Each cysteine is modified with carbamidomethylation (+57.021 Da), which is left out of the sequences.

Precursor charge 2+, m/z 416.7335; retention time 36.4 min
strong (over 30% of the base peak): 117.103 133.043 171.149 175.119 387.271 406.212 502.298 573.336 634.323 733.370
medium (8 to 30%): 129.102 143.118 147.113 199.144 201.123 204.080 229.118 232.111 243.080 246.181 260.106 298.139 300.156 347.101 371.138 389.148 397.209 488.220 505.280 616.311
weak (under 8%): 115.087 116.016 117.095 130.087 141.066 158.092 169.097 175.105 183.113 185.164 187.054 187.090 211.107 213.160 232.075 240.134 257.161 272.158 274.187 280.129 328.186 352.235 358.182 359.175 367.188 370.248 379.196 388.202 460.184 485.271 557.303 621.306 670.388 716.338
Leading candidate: VVEVCVK - very high
Formula: C36H65N9O11S
Mass error: +0.0 ppm
Intensity explained: 42%
Cleavages seen: 5 of 6
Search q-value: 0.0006
Source protein: Dehydroascorbate reductase 1 (DHAR1, A0A3Q7GKS5)
Residues: 2-8
Taxon: Solanum lycopersicum
Observed mass: 831.452 Da
Ions assigned: 129.102 is y1-H2O; 130.087 is y1-NH3; 133.043 is Imm-C(cam); 147.113 is y1; 171.149 is a2; 199.144 is b2; 246.181 is y2; 328.186 is b3; 359.175 is VCV internal; 371.138 is EVC-H2O internal; 388.202 is y3-H2O; 389.148 is EVC internal; 406.212 is y3; 488.220 is VEVC internal; 505.280 is y4; 616.311 is y5-H2O; 634.323 is y5
Another precursor seems to contribute: VCADLVR (2+, m/z 416.72): 175.119 is y1; 260.106 is b2; 274.187 is y2; 387.271 is y3; 502.298 is y4; 573.336 is y5; 733.370 is y6

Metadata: Species: Solanum lycopersicum. Experimental condition: strain: Micro-Tom; material: stamens from 10 mm floral buds. Enzyme used for proteolysis: trypsin. Instrument of acquisition: Q Exactive.